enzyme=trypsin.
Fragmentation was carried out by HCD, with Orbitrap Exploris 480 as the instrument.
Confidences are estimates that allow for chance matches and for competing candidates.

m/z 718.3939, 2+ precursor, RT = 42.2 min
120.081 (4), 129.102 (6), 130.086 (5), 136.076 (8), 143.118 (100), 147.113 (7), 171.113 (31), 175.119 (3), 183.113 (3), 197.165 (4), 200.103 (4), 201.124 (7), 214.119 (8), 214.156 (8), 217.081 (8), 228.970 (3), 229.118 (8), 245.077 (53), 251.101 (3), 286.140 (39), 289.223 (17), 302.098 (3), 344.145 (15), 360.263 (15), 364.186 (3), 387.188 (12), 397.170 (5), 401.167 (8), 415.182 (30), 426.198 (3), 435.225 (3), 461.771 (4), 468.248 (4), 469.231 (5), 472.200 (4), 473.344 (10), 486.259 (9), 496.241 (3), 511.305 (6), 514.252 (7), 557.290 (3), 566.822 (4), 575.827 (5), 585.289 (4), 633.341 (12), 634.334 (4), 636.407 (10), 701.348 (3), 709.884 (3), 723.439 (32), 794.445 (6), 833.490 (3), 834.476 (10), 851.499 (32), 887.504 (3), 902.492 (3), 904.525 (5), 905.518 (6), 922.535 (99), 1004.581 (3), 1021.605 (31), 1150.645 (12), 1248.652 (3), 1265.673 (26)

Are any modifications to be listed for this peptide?
Yes, record methylation on K12.

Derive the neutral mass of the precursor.
(m/z − 1.00728) × 2 = 1434.773 Da.

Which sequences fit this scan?
GIDEVAQSYLAK[Methyl]K 0.90

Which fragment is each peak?
y1-H2O	129.102
y1-NH3	130.086
imm(Y)	136.076
a2	143.118
y1	147.113
b2	171.113
internal AQ	200.103
internal ID-CO	201.124
internal AK[Methyl]	214.156
internal DE-CO	217.081
internal ID	229.118
internal DE	245.077
internal SY	251.101
b3	286.140
y2	289.223
internal DEV	344.145
y3	360.263
internal SYL	364.186
a4	387.188
b4-H2O	397.170
b4	415.182
internal SYLA	435.225
y8++	461.771
y4	473.344
a5	486.259
b5-H2O	496.241
y9++	511.305
b5	514.252
a6	557.290
y10-H2O++	566.822
y10++	575.827
b6	585.289
y11++	633.341
y5	636.407
p-NH3++	709.884
y6	723.439
y7-H2O	833.490
y7-NH3	834.476
y7	851.499
y8-H2O	904.525
y8	922.535
y9-NH3	1004.581
y9	1021.605
y10	1150.645
y11-NH3	1248.652
y11	1265.673

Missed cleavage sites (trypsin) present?
Zero missed sites.